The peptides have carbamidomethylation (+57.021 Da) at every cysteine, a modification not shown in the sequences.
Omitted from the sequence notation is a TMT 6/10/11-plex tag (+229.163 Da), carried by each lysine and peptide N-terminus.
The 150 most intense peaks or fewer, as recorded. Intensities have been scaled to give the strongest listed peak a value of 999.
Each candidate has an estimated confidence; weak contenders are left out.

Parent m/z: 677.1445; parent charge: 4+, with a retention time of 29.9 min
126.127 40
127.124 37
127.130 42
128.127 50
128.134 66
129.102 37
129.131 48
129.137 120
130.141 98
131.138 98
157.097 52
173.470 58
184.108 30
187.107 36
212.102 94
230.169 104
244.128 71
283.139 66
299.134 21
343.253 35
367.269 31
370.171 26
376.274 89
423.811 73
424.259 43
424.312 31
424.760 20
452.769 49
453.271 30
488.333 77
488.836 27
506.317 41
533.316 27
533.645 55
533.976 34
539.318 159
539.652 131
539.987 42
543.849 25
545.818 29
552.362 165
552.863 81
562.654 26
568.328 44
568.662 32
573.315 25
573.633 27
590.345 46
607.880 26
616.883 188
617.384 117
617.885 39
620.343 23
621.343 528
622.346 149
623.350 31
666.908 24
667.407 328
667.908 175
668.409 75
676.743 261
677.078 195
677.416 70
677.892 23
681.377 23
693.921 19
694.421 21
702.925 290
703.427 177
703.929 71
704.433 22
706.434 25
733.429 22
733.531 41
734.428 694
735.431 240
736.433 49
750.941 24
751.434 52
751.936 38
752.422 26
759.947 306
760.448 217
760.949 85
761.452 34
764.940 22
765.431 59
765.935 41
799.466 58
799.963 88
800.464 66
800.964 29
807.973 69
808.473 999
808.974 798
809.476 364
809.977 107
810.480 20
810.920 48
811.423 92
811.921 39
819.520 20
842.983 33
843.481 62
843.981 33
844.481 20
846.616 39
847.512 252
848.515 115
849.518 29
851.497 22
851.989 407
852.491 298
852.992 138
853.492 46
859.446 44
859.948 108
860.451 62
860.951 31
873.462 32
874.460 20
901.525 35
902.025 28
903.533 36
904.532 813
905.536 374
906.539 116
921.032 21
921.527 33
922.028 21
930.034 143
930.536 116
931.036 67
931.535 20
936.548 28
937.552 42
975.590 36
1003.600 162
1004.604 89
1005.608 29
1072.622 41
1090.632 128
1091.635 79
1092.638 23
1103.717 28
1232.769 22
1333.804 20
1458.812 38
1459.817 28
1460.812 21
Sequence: LYDILGVSPNATEQELKK (99%)
PTMs: only the fixed ones; Monoisotopic mass: 2704.5620 Da; Precursor mass error: -4.8 ppm; Intensity explained: 86%; Bonds covered: 17 of 17; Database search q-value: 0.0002; From protein: Mitochondrial protein import protein mas5-like protein (CTHT_0067190, G0SGQ5); Residues: 7-24; Protein's organism: Chaetomium thermophilum; Stretches of unproven order: none
Annotation: 126.127 [reporter ion]; 127.124 [reporter ion]; 127.130 [reporter ion]; 128.127 [reporter ion]; 128.134 [reporter ion]; 129.102 [int. GV-28]; 129.131 [reporter ion]; 129.137 [reporter ion]; 130.141 [reporter ion]; 131.138 [reporter ion]; 157.097 [int. GV]; 184.108 [int. PN-28]; 187.107 [int. VS]; 212.102 [int. PN]; 230.169 [whole tag]; 244.128 [int. GVS]; 283.139 [int. PNA]; 299.134 [int. SPN]; 343.253 [b1]; 367.269 [y2^2]; 370.171 [int. SPNA]; 376.274 [y1]; 423.811 [y3^2]; 424.312 [y3^2 iso1]; 488.333 [y4^2]; 488.836 [y4^2 iso1]; 506.317 [b2]; 539.318 [y10^3]; 539.652 [y10^3 iso1]; 539.987 [y10^3 iso2]; 543.849 [y5-17^2]; 552.362 [y5^2]; 552.863 [y5^2 iso1]; 568.328 [y11^3]; 568.662 [y11^3 iso1]; 607.880 [y6-18^2]; 616.883 [y6^2]; 617.384 [y6^2 iso1]; 617.885 [y6^2 iso2]; 621.343 [b3]; 622.346 [b3 iso1]; 623.350 [b3 iso2]; 667.407 [y7^2]; 667.908 [y7^2 iso1]; 668.409 [y7^2 iso2]; 693.921 [y8-18^2]; 694.421 [y8-18^2 iso1]; 702.925 [y8^2]; 703.427 [y8^2 iso1]; 703.929 [y8^2 iso2]; 704.433 [y8^2 iso3]; 706.434 [a4]; 733.531 [y2]; 734.428 [b4]; 735.431 [b4 iso1]; 736.433 [b4 iso2]; 750.941 [y9-18^2]; 751.434 [y9-17^2]; 751.936 [y9-17^2 iso1]; 759.947 [y9^2]; 760.448 [y9^2 iso1]; 760.949 [y9^2 iso2]; 761.452 [y9^2 iso3]; 799.466 [y10-18^2]; 799.963 [y10-17^2]; 800.464 [y10-17^2 iso1]; 800.964 [y10-17^2 iso2]; 808.473 [y10^2]; 808.974 [y10^2 iso1]; 809.476 [y10^2 iso2]; 809.977 [y10^2 iso3]; 819.520 [a5]; 842.983 [y11-18^2]; 843.481 [y11-17^2]; 843.981 [y11-17^2 iso1]; 844.481 [y11-17^2 iso2]; 846.616 [y3]; 847.512 [b5]; 848.515 [b5 iso1]; 849.518 [b5 iso2]; 851.989 [y11^2]; 852.491 [y11^2 iso1]; 852.992 [y11^2 iso2]; 853.492 [y11^2 iso3]; 901.525 [y12^2]; 902.025 [y12^2 iso1]; 904.532 [b6]; 905.536 [b6 iso1]; 906.539 [b6 iso2]; 921.032 [y13-18^2]; 921.527 [y13-17^2]; 922.028 [y13-17^2 iso1]; 930.034 [y13^2]; 930.536 [y13^2 iso1]; 931.036 [y13^2 iso2]; 931.535 [y13^2 iso3]; 1003.600 [b7]; 1004.604 [b7 iso1]; 1005.608 [b7 iso2]; 1072.622 [b8-18]; 1090.632 [b8]; 1091.635 [b8 iso1]; 1092.638 [b8 iso2]; 1103.717 [y5]; 1232.769 [y6]; 1333.804 [y7]

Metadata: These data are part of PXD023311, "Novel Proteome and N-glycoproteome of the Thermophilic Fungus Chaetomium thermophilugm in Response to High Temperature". Sample organism: Thermochaetoides thermophila. Experimental condition: strain: CGMCC 3.17990; material: mycelium; medium: CCM medium; time: 3 days growth; temperature: 30, 50 and 55 °C mixed in one TMT set; fraction: 10. Protease for the digest: trypsin. Which instrument and fragmentation? Q Exactive Plus and HCD.